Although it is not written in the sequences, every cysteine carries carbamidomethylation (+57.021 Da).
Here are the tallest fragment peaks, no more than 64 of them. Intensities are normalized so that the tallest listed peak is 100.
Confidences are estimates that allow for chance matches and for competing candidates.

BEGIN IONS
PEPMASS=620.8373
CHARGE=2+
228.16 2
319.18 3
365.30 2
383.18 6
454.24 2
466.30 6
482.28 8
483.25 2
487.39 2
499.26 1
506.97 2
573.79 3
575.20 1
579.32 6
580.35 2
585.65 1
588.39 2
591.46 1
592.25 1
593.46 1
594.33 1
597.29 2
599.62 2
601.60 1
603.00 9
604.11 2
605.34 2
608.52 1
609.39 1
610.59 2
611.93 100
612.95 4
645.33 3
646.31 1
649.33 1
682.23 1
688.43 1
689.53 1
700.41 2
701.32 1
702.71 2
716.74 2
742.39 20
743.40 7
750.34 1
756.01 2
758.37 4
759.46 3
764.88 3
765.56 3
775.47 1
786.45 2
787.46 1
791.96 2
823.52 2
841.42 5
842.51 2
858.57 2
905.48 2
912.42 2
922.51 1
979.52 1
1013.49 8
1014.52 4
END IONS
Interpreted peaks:
319.18,y3+ +GSR
466.30,y4+ +F
579.32,y5+ +L
742.39,y6+ +Y
841.42,y7+ +V
912.42,y8+ +A
1013.49,y9+ +T
383.18,b4-NH3+
482.28,b5-NH3+
645.33,b6-NH3+
758.37,b7-NH3+
611.93,p-H2O++
483.25,b5-NH3+ iso1
580.35,y5+ iso1
646.31,b6-NH3+ iso1
743.40,y6+ iso1
842.51,y7+ iso1
1014.52,y9+ iso1
Peptide call: QVTAVYLFGSR [99%]
Mods: none
Explained intensity: 69%
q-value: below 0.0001

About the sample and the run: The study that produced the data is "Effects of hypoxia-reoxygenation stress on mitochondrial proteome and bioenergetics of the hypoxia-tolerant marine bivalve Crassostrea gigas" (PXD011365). The sample comes from Magallana gigas. Sample conditions: material: gill mitochondria; extract: phosphoprotein-enriched mitochondrial proteins. Protease used: trypsin. Expect fragment mass errors of up to 0.5 m/z.